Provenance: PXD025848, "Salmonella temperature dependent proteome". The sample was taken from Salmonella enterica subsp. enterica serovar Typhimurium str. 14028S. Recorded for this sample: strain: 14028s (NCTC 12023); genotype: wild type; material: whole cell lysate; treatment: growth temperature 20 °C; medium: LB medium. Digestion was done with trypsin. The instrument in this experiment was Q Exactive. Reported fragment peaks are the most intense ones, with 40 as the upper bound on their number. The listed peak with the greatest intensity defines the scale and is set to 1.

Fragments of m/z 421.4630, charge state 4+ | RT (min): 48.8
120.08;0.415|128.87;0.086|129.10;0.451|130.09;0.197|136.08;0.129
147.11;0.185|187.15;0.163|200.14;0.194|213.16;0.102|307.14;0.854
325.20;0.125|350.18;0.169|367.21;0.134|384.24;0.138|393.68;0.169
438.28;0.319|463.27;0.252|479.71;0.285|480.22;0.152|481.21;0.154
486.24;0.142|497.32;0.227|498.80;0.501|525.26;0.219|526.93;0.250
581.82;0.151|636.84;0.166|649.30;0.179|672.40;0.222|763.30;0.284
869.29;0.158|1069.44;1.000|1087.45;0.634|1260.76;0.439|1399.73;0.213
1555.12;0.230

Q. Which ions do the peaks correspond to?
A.
1069.44: y9-H2O
307.14: y2
1087.45: y9
129.10: y1-H2O
479.71: y8 2+
497.32: b4
130.09: y1-NH3
200.14: a2
147.11: y1
649.30: y5
393.68: y6 2+
480.22: int(DHNI)
384.24: b3
367.21: b3-NH3
213.16: int(LV)

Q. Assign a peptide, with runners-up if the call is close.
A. NIRLVEGDHNIDC[Carbamidomethyl]K, probability 0.99

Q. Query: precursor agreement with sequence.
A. The mass error is +1.4 ppm, as the calculated m/z is 421.4624.

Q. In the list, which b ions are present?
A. b3 and b4.